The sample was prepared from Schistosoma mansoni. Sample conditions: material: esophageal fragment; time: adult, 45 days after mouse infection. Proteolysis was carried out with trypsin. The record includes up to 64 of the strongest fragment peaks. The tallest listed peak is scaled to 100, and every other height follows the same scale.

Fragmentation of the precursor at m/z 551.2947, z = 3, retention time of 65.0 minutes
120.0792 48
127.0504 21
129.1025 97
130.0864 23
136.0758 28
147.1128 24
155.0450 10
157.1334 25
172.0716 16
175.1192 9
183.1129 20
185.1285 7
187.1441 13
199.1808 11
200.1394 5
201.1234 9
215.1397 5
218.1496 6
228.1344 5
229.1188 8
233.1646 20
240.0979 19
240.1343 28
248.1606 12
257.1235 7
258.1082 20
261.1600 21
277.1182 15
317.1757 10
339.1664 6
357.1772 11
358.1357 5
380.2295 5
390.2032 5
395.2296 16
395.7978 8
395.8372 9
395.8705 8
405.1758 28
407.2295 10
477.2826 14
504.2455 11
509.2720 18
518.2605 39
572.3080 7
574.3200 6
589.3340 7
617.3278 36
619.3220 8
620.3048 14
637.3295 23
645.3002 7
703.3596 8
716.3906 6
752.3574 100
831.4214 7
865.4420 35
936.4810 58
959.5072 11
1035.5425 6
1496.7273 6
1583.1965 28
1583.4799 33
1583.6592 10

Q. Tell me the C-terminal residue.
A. Lysine (K)

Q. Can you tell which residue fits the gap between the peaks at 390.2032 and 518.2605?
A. The difference is 128.0573, which corresponds to glutamine (Q), residue mass 128.0586.

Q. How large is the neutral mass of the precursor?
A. Evaluating 3 × (m/z − 1.00728) gives 1650.862 Da.

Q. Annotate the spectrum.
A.
imm(F)	120.08
y1-H2O	129.10
y1-NH3	130.09
y1	147.11
int(AI-CO)	157.13
int(AI)	185.13
int(QV-CO)	200.14
int(ID-CO)	201.12
int(QV)	228.13
int(ID)	229.12
a2	233.16
int(EQ-H2O)	240.10
y2	248.16
int(EQ)	258.11
b2	261.16
int(FE)	277.12
int(EQV-H2O)	339.17
int(EQV)	357.18
int(DQN)	358.14
b3	390.20
y3	395.23
int(FEQ)	405.18
int(FEQV)	504.25
y4	509.27
b4	518.26
a5	589.33
b5	617.33
y5-H2O	619.32
y5-NH3	620.30
y5	637.33
y6	752.36
y7	865.44
y8	936.48
y9	1035.54

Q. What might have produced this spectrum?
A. LFEQVVAIDQNFTK
Posterior probability: 99%

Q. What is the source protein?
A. Family C2 unassigned peptidase (C02 family) (A0A3Q0KJ03), residues 191 to 204; number of other genes with the same peptide: 1.